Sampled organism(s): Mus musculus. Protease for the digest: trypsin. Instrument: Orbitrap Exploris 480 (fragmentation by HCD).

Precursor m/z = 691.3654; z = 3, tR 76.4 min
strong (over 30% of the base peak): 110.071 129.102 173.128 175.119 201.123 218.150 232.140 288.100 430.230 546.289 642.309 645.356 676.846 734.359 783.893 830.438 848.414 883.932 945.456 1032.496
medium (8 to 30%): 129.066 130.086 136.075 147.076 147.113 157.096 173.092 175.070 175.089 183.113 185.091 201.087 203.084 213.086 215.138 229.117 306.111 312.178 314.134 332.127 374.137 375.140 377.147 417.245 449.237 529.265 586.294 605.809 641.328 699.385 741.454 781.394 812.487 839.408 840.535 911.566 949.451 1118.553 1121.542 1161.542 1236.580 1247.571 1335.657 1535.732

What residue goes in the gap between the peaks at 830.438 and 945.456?
That is a gap of 115.018, so it matches aspartate (D) (residue mass 115.027).

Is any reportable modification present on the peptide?
No.

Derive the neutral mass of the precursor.
2071.074 Da, where the mass equals 3 times (m/z − 1.00728).

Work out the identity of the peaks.
175.119 y1
417.245 y3
529.265 y4-NH3
546.289 y4
641.328 b12-H2O++
645.356 y5
741.454 b6
830.438 y7
840.535 b7
911.566 b8
945.456 y8
1032.496 y9
1161.542 y10

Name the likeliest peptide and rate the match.
KLKELEVAESDGQVELER (almost certain)